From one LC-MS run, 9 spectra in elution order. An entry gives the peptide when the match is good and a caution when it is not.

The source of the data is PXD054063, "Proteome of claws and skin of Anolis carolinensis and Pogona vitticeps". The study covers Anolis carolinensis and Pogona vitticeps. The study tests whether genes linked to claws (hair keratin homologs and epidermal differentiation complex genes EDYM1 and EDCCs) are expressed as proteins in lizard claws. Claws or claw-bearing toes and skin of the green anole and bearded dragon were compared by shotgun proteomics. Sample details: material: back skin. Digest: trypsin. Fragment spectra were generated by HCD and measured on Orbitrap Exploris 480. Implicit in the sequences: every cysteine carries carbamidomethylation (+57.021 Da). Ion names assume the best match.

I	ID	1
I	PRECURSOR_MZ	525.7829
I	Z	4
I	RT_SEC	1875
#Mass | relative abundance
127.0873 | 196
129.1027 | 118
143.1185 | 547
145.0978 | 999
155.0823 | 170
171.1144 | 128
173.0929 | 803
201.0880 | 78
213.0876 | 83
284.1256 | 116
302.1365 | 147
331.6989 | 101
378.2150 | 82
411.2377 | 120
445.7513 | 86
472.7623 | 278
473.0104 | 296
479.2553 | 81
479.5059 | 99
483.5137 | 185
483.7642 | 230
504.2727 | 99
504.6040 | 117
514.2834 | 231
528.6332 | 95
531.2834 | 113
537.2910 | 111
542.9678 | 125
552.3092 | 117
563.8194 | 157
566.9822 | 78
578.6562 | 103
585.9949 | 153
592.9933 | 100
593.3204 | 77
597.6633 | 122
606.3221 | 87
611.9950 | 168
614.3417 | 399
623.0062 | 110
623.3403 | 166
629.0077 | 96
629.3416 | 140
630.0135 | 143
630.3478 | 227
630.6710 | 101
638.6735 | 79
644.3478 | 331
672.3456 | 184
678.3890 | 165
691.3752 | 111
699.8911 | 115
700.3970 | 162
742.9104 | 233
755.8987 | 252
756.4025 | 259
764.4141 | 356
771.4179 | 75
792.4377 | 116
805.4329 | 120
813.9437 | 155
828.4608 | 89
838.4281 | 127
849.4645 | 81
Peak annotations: 145.0978: a2, 173.0929: b2, 614.3417: y10++, 764.4141: y12++, 756.4025: y12-NH3++ isotope, 755.8987: y12-NH3++, 514.2834: y8++, 155.0823: b2-H2O, 700.3970: y11++ isotope, 563.8194: y9++, 813.9437: y13++, 302.1365: b3, 542.9678: y13+++, 805.4329: y13-NH3++, 284.1256: b3-H2O, 699.8911: y11++, 691.3752: y11-NH3++, 331.6989: y5++, 445.7513: y7++, 849.4645: y14++
Candidate: TAETAVEK(+43.01)TVHVEHPRPR, probability 0.85; else anything else, probability 0.15
Modifications: carbamylation on K8 | Share of listed intensity explained: 43% | Backbone bonds with an ion: 11 of 17 | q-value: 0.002 | Observed mass: 2099.102 Da

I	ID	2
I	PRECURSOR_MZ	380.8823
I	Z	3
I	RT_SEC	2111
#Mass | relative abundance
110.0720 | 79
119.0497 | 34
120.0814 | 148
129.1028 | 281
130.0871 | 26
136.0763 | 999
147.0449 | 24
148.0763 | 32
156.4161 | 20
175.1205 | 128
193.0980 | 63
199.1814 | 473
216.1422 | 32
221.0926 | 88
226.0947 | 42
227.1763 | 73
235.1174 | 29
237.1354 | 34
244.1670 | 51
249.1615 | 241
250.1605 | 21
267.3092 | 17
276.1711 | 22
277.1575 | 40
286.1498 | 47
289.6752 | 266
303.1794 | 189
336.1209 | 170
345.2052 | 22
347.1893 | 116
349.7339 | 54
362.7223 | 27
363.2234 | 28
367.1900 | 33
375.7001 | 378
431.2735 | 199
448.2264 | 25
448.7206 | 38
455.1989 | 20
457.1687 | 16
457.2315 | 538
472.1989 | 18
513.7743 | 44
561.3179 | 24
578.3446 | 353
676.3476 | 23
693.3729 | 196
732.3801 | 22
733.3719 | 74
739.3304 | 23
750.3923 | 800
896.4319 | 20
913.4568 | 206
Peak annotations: 136.0763: imm. Y, 750.3923: y6, 457.2315: y7++, 199.1814: a2, 375.7001: y6++, 578.3446: y4, 289.6752: y4++, 249.1615: int(IY-CO), 913.4568: y7, 431.2735: y3, 693.3729: y5, 303.1794: y2, 336.1209: int(YGD), 120.0814: imm. F, 175.1205: y1, 347.1893: y5++, 221.0926: int(YG), 733.3719: y6-NH3, 227.1763: b2, 193.0980: int(YG-CO), 286.1498: y2-NH3, 513.7743: y8++, 277.1575: int(IY), 448.7206: y7-NH3++, 367.1900: y6-NH3++, 216.1422: y3++, 448.2264: y7-H2O++, 561.3179: y4-NH3, 676.3476: y5-NH3, 276.1711: int(FK), 732.3801: y6-H2O, 896.4319: y7-NH3
Candidate: IIYGDFKQR isolated at M+1, probability 0.50; else ILYGDFKQR isolated at M+1, probability 0.50
I/L variants: identical fragment masses.
Observed mass: 1139.625 Da (M+1 peak)

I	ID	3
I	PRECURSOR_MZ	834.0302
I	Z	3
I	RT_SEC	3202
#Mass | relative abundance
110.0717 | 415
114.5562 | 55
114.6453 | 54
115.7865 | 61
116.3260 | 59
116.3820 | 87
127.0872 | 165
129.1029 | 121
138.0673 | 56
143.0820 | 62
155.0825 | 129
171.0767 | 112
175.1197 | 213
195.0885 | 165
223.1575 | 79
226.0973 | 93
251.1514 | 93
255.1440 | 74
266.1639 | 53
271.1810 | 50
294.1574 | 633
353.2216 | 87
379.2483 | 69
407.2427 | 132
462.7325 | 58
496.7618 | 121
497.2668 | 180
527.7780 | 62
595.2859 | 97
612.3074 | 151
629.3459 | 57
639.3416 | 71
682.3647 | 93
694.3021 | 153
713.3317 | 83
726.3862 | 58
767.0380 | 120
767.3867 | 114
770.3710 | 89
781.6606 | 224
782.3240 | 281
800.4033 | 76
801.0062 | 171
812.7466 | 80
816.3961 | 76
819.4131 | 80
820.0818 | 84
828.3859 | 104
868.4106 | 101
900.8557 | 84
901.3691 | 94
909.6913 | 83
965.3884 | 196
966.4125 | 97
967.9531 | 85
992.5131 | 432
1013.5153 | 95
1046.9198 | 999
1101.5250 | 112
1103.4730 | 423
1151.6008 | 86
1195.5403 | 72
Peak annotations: 1046.9198: y16++, 294.1574: b3, 1103.4730: y17++, 110.0717: imm. H, 781.6606: y18+++, 175.1197: y1, 965.3884: y15++, 195.0885: int(GH), 694.3021: y5, 407.2427: b4, 129.1029: a2, 828.3859: b7, 251.1514: int(HI), 900.8557: y14++, 223.1575: int(HI-CO), 379.2483: a4, 266.1639: a3
Candidate: VGHIYEECCRGDTLDCMLDR isolated at M+1, probability 0.90
Modifications: only the fixed ones | Share of listed intensity explained: 47% | Backbone bonds with an ion: 8 of 19 | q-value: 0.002 | Observed mass: 2499.069 Da (M+1 peak)

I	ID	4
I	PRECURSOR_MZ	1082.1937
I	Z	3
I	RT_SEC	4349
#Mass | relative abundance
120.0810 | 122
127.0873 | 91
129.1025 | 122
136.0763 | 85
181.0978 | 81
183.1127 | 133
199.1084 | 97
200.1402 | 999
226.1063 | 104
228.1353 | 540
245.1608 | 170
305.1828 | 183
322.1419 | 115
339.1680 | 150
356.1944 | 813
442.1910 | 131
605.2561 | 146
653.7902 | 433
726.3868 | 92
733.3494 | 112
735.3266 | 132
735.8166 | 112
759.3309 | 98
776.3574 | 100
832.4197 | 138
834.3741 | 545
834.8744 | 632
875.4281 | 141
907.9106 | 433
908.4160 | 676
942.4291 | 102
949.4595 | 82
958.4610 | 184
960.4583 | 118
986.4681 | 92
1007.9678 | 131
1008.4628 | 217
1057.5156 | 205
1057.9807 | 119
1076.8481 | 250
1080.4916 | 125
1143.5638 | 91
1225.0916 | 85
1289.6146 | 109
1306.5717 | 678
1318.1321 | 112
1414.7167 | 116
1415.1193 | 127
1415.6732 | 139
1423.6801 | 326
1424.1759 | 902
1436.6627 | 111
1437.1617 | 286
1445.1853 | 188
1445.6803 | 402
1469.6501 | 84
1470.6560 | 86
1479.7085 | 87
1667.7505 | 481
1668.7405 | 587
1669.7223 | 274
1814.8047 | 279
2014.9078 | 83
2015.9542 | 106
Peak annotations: 200.1402: a2, 356.1944: b3, 1306.5717: y13, 908.4160: y9, 834.8744: y16++ isotope, 1668.7405: y16 isotope, 834.3741: y16++, 228.1353: b2, 1667.7505: y16, 653.7902: y13++, 907.9106: y17++, 1445.6803: y26++ isotope, 1437.1617: y26-NH3++ isotope, 1814.8047: y17, 1008.4628: y19++ isotope, 1057.5156: y20++, 1445.1853: y26++, 305.1828: y3, 339.1680: b3-NH3, 605.2561: y12++, 735.3266: y14++, 1007.9678: y19++, 1080.4916: y11, 120.0810: imm. F, 129.1025: y1-H2O, 960.4583: b8, 1436.6627: y26-NH3++, 942.4291: b8-H2O, 776.3574: y7-H2O, 199.1084: int(PT), 1470.6560: b26++, 136.0763: imm. Y, 1469.6501: y14, 2014.9078: y19, 181.0978: int(PT-H2O)
Candidate: NLQPDTQYK(+43.01)VTVFPTYPEGDGGRMSDTGK, probability 0.40; else anything else, probability 0.60
Observed mass: 3243.559 Da

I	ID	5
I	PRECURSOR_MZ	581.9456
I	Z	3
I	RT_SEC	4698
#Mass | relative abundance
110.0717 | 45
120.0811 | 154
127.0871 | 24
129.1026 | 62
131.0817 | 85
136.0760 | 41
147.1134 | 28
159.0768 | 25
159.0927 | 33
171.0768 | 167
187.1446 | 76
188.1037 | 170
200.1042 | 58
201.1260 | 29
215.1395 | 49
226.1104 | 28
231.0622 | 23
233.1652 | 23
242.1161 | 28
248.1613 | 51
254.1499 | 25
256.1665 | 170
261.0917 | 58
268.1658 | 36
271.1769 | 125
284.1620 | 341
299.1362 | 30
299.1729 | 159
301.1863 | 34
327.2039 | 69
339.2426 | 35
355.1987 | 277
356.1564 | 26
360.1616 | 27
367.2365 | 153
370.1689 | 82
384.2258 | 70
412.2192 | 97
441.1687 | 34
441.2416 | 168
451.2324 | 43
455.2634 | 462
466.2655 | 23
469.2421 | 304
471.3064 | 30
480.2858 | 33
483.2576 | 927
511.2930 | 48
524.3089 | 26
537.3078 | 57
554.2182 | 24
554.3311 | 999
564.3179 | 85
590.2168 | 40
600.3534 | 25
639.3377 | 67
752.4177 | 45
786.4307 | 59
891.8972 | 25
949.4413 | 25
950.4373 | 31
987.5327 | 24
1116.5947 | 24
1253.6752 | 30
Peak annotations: 639.3377: y5, 129.1026: y1-H2O, 261.0917: b2, 248.1613: y2, 752.4177: y6, 136.0760: imm. Y, 590.2168: b5, 147.1134: y1, 360.1616: b3, 524.3089: y4
Candidate: MEVDDLSSNIDYLTK isolated at M+1, probability 0.85; else anything else, probability 0.15
Modifications: none | Share of listed intensity explained: 7% | Backbone bonds with an ion: 8 of 14 | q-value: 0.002 | Observed mass: 1742.815 Da (M+1 peak)

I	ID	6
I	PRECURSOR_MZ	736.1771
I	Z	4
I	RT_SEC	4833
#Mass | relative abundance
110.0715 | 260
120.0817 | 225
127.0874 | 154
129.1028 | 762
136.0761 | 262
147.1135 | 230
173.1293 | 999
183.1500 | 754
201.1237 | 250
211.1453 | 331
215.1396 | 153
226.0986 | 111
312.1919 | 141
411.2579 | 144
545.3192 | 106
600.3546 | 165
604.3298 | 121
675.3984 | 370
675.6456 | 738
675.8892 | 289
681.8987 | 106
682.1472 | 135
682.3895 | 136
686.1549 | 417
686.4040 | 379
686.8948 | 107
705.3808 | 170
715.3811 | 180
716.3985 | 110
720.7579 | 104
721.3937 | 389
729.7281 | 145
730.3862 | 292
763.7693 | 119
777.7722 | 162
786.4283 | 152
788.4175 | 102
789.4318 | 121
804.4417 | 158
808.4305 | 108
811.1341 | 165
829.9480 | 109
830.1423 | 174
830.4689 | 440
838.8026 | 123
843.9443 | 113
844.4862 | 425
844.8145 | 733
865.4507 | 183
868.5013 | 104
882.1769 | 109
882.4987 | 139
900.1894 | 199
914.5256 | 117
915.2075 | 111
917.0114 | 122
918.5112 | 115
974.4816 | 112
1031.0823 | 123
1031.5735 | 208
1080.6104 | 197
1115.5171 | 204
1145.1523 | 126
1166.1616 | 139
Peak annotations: 173.1293: a2, 129.1028: y1-H2O, 844.8145: y24+++ isotope, 844.4862: y24+++, 201.1237: b2, 147.1135: y1, 1080.6104: y21++, 705.3808: y7, 600.3546: y12++, 777.7722: y22+++, 804.4417: y8, 786.4283: y8-H2O, 411.2579: b4, 312.1919: int(PIT), 1166.1616: y22++, 1031.0823: y20++, 917.0114: y18++, 604.3298: y6, 914.5256: y26+++, 829.9480: y17-H2O++, 882.1769: y25+++, 681.8987: b12++
Candidate: SIPITVK(+43.01)VLDRPGPPEGPLKVTGVTAEK, probability 0.40; else anything else, probability 0.60
Observed mass: 2940.679 Da

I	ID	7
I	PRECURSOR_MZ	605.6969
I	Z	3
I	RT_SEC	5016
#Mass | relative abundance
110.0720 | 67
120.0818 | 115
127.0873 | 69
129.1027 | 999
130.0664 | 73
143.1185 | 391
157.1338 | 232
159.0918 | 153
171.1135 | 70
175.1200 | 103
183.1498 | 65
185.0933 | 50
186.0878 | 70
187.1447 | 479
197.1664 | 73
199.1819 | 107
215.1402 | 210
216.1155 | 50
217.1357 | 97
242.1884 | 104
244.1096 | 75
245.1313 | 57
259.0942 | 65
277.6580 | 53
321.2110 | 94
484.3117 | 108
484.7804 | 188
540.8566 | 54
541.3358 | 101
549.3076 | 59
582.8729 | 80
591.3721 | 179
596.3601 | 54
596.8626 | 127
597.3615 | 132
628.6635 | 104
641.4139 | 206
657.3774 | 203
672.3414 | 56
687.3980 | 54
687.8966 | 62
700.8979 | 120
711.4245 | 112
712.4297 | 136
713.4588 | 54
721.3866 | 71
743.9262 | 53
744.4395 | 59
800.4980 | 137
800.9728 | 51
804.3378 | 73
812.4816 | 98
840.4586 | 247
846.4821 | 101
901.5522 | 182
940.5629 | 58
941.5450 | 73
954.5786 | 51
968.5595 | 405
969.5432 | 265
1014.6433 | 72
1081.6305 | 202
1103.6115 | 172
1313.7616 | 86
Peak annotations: 187.1447: a2, 215.1402: b2, 901.5522: y8, 800.4980: y7, 712.4297: b13-H2O++, 175.1200: y1, 1313.7616: b12, 1014.6433: y9, 687.8966: y12++ isotope, 687.3980: y12++, 743.9262: y13++
Candidate: TIIIEETITTVVKTPR isolated at M+1, probability 0.99
Modifications: none | Share of listed intensity explained: 18% | Backbone bonds with an ion: 8 of 15 | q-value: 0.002 | Observed mass: 1814.069 Da (M+1 peak)

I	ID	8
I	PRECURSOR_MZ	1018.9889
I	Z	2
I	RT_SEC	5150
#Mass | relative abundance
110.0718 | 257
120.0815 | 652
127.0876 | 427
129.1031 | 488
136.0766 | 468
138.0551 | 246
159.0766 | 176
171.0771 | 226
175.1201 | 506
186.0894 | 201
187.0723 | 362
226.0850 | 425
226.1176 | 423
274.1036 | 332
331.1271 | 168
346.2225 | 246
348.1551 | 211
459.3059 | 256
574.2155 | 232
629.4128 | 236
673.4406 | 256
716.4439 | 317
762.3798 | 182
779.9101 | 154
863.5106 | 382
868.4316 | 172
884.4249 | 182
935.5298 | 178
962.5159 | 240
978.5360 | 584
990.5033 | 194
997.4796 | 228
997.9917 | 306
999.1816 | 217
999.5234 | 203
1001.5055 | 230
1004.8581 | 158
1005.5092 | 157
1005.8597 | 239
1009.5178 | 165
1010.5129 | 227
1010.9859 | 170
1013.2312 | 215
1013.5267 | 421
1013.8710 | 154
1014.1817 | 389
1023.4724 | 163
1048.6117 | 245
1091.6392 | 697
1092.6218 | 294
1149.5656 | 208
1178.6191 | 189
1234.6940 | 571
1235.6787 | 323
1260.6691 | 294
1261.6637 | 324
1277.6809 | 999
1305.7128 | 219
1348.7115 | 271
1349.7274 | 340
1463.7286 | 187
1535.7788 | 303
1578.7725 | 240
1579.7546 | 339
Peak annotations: 1277.6809: y11, 1091.6392: y9, 120.0815: imm. F, 978.5360: y8, 175.1201: y1, 863.5106: y7, 274.1036: b3, 1261.6637: y11-NH3 isotope, 716.4439: y6, 1260.6691: y11-NH3, 1348.7115: y12, 459.3059: y3, 346.2225: y2, 1578.7725: y14, 629.4128: y5, 574.2155: b6, 1463.7286: y13, 331.1271: b4
Candidate: SGEGQDDAGELDFSGLLK(+43.01)R, probability 0.90
Modifications: carbamylation on K18 | Share of listed intensity explained: 36% | Backbone bonds with an ion: 14 of 18 | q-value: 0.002 | Observed mass: 2035.963 Da

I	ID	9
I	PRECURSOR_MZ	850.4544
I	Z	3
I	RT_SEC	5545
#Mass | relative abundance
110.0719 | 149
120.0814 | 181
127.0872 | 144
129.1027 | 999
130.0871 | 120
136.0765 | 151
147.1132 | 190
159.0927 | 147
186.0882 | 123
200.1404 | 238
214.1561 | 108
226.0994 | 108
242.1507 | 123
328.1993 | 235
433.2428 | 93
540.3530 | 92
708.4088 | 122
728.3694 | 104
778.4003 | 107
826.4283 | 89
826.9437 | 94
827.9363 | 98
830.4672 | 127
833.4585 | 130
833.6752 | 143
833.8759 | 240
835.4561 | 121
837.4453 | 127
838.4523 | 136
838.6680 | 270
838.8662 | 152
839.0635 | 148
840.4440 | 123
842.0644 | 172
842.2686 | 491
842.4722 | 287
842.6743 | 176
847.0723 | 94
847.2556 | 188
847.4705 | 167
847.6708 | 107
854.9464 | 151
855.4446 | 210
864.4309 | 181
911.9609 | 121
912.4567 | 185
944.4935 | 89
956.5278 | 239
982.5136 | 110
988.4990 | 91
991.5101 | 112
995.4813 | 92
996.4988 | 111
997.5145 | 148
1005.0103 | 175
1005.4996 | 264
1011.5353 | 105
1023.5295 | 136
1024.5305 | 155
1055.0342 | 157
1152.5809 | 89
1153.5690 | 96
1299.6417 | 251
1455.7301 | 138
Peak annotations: 129.1027: y1-H2O, 1005.4996: y18++, 1299.6417: y11, 200.1404: b2, 328.1993: b3, 855.4446: y16++ isotope, 147.1132: y1, 912.4567: y17++, 120.0814: imm. F, 1055.0342: y19++, 1024.5305: y9 isotope, 854.9464: y16++, 159.0927: imm. W, 1455.7301: y13, 838.4523: y8 isotope, 1023.5295: y9, 837.4453: y8, 186.0882: int(AGG), 708.4088: y7, 130.0871: y1-NH3, 996.4988: y18-H2O++, 728.3694: y13++, 433.2428: y5, 540.3530: b5, 1152.5809: y10, 826.4283: y15++
Candidate: AKQIVWN(+0.98)GPVGVFEWEKFAGGTK, probability 0.60; else AKQIVWNGPVGVFEWEKFAGGTK isolated at M+1, probability 0.25
Deamidation and a 13C precursor both add about 1 Da.
Observed mass: 2548.341 Da